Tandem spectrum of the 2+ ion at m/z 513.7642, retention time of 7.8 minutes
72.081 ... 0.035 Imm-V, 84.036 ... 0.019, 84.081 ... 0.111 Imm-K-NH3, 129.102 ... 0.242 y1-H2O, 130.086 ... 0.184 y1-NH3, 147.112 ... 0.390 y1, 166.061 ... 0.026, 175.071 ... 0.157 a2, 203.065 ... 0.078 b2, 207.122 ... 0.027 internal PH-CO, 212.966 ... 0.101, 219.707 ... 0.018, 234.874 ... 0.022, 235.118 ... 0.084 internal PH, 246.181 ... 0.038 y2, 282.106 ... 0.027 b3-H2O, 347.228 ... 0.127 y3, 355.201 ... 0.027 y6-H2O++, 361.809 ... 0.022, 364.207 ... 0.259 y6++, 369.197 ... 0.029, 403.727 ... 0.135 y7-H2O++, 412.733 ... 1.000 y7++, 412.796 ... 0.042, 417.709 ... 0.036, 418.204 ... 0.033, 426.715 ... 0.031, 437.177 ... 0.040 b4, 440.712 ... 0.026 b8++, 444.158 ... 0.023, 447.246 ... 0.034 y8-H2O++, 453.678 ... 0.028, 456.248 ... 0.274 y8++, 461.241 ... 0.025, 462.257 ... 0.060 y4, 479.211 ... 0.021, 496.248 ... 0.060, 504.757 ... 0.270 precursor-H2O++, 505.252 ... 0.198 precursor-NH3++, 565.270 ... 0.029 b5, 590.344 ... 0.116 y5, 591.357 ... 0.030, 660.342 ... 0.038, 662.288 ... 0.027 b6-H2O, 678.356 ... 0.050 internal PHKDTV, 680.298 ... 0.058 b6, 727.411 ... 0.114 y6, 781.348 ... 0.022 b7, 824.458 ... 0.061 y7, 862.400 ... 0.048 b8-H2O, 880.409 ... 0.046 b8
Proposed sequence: DSPHKDTVK
ID confidence: 99%
Lower-ranked matches: none
Precursor error: -0.3 ppm
Explained intensity: 88%
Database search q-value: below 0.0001
Protein match: MICOS complex subunit MIC26 (APOO, Q148H0)
Position in protein: 28-36
Order taken from the database: none

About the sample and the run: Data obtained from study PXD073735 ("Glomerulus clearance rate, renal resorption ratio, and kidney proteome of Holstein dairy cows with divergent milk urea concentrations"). Sample species: Bos taurus. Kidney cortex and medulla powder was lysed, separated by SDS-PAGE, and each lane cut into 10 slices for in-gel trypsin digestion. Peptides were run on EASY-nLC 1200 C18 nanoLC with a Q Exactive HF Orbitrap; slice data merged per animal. The digesting enzyme was trypsin. Instrument for these spectra: Q Exactive HF.